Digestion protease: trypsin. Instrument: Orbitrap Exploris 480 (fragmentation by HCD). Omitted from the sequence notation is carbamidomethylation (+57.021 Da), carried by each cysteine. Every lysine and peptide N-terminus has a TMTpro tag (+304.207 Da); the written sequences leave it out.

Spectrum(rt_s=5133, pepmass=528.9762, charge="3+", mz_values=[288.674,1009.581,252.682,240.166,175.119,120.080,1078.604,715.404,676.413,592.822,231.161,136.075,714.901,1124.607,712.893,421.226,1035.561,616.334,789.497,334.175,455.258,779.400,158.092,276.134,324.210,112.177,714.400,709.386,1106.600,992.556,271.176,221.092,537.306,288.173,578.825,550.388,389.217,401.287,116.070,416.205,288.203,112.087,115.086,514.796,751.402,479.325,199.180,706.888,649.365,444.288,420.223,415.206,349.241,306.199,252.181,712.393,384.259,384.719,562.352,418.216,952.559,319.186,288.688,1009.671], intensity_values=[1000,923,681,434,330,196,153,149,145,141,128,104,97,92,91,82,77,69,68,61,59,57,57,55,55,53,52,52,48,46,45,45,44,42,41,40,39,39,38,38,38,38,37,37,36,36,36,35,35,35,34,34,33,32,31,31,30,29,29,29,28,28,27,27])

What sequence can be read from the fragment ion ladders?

For precursor m/z 528.9762 and charge 3+: neutral mass 1583.907 Da.

From a start of water plus a proton (19.018), the y ions read from the C-terminal end:
y1 175.119: +156.101 = R
y2 288.203: +113.084 = L/I
y3 401.287: +113.084 = L/I
y5 676.413: +275.126 = a gap (could be F + Q, in either order)
y6 789.497: +113.084 = L/I
y7 952.559: +163.062 = Y
y8 1009.581: +57.022 = G
y9 1124.607: +115.026 = D
Last y -> MH+ (whole peptide): 460.31 = R with the terminal +304.21

These singly charged ions give only part of the sequence: RDGYL(275.126 Da)LLR. L is written for L/I.

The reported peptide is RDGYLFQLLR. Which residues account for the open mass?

FQ weighs 275.127, for the gap of 275.126.
Whole peptide: calculated 1583.911 Da, measured 1583.907.

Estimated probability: 99%
Peak assignments:
112.09	imm. R-NH3
120.08	imm. F
136.08	imm. Y
158.09	y1-NH3
175.12	y1
221.09	internal GY
231.16	b1(2+)
271.18	y2-NH3
276.13	internal FQ
288.20	y2
288.67	b2(2+)
334.18	internal GYL
384.26	y3-NH3
389.22	internal LFQ
401.29	y3
455.26	b5(2+)
592.82	b7(2+)
616.33	b3-NH3
649.37	b8(2+)
676.41	y5
779.40	b4-NH3
789.50	y6
952.56	y7
992.56	y8-NH3
1009.58	y8
1106.60	y9-H2O
1124.61	y9